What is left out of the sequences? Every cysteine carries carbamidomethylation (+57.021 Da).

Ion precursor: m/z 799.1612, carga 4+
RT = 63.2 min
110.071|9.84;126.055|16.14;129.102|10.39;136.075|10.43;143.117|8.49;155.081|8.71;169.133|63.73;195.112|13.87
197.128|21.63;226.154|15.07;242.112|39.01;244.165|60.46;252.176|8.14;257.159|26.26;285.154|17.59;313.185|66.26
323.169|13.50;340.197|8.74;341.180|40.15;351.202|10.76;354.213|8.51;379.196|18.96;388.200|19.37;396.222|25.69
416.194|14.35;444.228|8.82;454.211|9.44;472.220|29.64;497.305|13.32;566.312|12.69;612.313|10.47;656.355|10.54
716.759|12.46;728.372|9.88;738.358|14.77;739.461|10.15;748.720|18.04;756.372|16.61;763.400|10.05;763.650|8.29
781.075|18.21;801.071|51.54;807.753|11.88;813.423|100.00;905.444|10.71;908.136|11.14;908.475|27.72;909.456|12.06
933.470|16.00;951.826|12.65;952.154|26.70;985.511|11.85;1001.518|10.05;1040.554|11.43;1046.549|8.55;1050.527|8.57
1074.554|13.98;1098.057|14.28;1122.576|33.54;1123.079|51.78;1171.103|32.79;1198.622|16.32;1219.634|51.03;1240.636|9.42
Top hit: SGPVMGGGLPPPPIKHNMDIGTWDNKGPVPK (0.90)
Modified residues: none
Precursor error: -1.7 ppm
Cleavages seen: 11 of 30
Organism: Homo sapiens
Observed mass: 3192.616 Da
Stretches of unproven order: S1-P3, G6-L9, P12-D19, G21-T22, W23-K26, G27-V29, P30-K31
What each peak is:
110.071  imm. H
129.102  y1-H2O
155.081  int. GP
169.133  int. PV-CO
195.112  int. PP
197.128  int. PV
226.154  y2-H2O
242.112  b3
244.165  y2
285.154  int. GGGL
313.185  a4
323.169  b4-H2O
341.180  b4
351.202  int. GPVP
444.228  a5
454.211  b5-H2O
472.220  b5
497.305  y5
656.355  y12++
728.372  a9
738.358  b9-H2O
748.720  y20+++
756.372  b9
781.075  y21+++
813.423  y22+++
908.136  y26+++
908.475  y26+++ M+1
951.826  y27+++
952.154  y27+++ M+1
1040.554  y9
1122.576  y20++
1123.079  y20++ M+1
1171.103  y21++
1198.622  y11
1219.634  y22++

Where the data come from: Source organism: Homo sapiens. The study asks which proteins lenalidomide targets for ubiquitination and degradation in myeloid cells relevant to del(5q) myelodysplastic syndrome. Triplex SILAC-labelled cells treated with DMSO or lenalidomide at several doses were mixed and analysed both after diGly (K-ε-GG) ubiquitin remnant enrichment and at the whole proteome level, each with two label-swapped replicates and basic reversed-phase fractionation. Sample conditions: extract: whole proteome; method: triplex SILAC (light/medium/heavy), basic reversed-phase fractionation, Q Exactive; silac mix: light lenalidomide 1 uM, medium lenalidomide 10 uM, heavy DMSO; fraction: 17. Enzyme used for proteolysis: trypsin. The data were collected using HCD fragmentation.